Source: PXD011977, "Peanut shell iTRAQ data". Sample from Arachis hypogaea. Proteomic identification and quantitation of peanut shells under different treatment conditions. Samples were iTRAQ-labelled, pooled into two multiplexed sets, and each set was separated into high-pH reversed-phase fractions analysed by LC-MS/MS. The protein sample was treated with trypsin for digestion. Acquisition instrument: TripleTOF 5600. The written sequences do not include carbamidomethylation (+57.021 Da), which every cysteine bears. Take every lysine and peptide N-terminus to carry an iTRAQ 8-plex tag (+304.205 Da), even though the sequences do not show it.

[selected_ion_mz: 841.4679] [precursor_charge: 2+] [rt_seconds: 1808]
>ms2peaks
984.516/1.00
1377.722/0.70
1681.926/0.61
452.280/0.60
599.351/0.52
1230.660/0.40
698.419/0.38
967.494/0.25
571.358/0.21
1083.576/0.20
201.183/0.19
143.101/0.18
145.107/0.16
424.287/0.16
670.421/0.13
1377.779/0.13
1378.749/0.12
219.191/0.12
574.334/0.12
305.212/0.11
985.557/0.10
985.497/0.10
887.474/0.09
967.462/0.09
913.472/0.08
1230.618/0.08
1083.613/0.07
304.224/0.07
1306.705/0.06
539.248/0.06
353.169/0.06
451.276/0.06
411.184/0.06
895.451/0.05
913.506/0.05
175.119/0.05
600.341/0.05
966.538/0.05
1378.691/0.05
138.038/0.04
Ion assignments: 984.516: y9, 1681.926: precursor, 452.280: b1, 599.351: b2, 1230.660: y11, 698.419: b3, 967.494: y9-NH3, 571.358: a2, 1083.576: y10, 424.287: a1, 670.421: a3, 574.334: y5, 305.212: intact tag, 887.474: y8, 539.248: internal PPSEQ
Suggested sequence: FFVPPSEQSLRA (confidence 85%)
Calculated monoisotopic mass: 1680.9142 Da; Cleavages seen: 5 of 11; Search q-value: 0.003; Observed mass: 1680.921 Da; Termini: one end was not made by the enzyme; Residues whose order the peaks leave open: P5-E7, Q8-A12